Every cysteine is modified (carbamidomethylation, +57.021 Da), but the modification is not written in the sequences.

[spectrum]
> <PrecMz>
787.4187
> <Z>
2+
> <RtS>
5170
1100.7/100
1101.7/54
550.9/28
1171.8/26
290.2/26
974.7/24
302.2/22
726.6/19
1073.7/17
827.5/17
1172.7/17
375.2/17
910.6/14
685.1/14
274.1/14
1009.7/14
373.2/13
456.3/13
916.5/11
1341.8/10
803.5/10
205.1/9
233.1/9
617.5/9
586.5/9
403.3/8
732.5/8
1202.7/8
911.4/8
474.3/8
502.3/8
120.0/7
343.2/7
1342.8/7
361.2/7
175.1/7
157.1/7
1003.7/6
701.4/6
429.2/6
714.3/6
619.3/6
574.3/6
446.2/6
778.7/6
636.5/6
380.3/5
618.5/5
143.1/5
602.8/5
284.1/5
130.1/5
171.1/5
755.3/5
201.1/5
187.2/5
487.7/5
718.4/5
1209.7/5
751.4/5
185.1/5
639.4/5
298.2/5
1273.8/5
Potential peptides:
- TMGLAPSLADIESLR | very high, 99%
PTMs: none
Monoisotopic mass: 1572.8181 Da
Error: +3.0 ppm
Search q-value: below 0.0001
From protein: Myosin light chain 3, related protein (TGME49_250840, S8EP93)
Protein positions: 776-790
Organism: Toxoplasma gondii
Measured neutral mass: 1572.823 Da
Marked peaks:
m/z 1100.7: y10
m/z 1101.7: y10 iso1
m/z 550.9: y10(2+)
m/z 1171.8: y11
m/z 290.2: b3
m/z 1172.7: y11 iso1
m/z 375.2: y3
m/z 456.3: b5-H2O
m/z 916.5: y8
m/z 1341.8: y13
m/z 803.5: y7
m/z 205.1: a2
m/z 233.1: b2
m/z 617.5: y5
m/z 586.5: y11(2+)
m/z 403.3: b4
m/z 732.5: y6
m/z 474.3: b5
m/z 502.3: y9(2+)
m/z 1342.8: y13 iso1
m/z 175.1: y1
m/z 157.1: y1-H2O
m/z 1003.7: y9
m/z 714.3: y6-H2O
m/z 446.2: a5
m/z 778.7: p-H2O(2+)

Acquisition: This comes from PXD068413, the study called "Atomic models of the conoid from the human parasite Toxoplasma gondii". Sample: Toxoplasma gondii. Digestion enzyme: trypsin. MS used: Orbitrap Eclipse. Low-resolution MS/MS; allow 0.5 m/z on fragment masses.